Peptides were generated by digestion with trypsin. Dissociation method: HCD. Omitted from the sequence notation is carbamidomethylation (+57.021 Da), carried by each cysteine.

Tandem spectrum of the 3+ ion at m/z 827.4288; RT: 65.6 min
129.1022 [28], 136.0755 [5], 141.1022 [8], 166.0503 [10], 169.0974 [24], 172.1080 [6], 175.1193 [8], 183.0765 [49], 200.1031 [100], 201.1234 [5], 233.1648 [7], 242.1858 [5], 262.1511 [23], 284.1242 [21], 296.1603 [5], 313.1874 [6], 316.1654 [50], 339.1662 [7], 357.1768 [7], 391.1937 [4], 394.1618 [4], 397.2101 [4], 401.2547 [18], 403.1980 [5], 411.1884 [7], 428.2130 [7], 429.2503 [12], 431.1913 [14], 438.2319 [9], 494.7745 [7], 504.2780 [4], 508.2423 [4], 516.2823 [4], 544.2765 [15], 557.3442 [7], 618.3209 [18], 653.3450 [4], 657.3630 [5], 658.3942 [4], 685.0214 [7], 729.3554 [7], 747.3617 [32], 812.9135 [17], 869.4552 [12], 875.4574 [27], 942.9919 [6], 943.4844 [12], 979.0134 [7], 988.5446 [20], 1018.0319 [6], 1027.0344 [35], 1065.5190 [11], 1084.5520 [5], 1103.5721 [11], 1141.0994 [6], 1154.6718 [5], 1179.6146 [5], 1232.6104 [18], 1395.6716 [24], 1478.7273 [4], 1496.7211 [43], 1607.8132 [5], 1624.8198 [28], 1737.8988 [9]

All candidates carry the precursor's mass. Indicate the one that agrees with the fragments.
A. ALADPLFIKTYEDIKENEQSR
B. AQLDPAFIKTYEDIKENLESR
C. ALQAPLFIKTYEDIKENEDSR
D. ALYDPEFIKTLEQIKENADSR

Answer: B
The number of matched b and y ions is 2 for A, 25 for B, 4 for C and 2 for D.

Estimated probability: 99%
Peak identities:
m/z 175.1193: y1
m/z 262.1511: y2
m/z 391.1937: y3
m/z 504.2780: y4
m/z 618.3209: y5
m/z 747.3617: y6
m/z 875.4574: y7
m/z 438.2319: y7 2+
m/z 988.5446: y8
m/z 494.7745: y8 2+
m/z 1103.5721: y9
m/z 1232.6104: y10
m/z 1395.6716: y11
m/z 1496.7211: y12
m/z 1624.8198: y13
m/z 812.9135: y13 2+
m/z 1737.8988: y14
m/z 869.4552: y14 2+
m/z 942.9919: y15 2+
m/z 1027.0344: y17 2+
m/z 1084.5520: y18 2+
m/z 1141.0994: y19 2+
m/z 200.1031: b2
m/z 313.1874: b3
m/z 428.2130: b4
m/z 729.3554: y6-H2O
m/z 1478.7273: y12-H2O
m/z 1018.0319: y17-H2O 2+
m/z 183.0765: b2-NH3
m/z 296.1603: b3-NH3
m/z 411.1884: b4-NH3
m/z 508.2423: b5-NH3
m/z 172.1080: a2
m/z 141.1022: PA-CO internal
m/z 169.0974: PA internal
m/z 242.1858: IK internal
m/z 284.1242: DPA internal
m/z 316.1654: PAF internal
m/z 357.1768: QLD internal
m/z 394.1618: TYE internal
m/z 397.2101: LDPA internal
m/z 429.2503: PAFI internal
m/z 431.1913: DPAF internal
m/z 557.3442: PAFIK internal
m/z 658.3942: PAFIKT internal
m/z 136.0755: imm. Y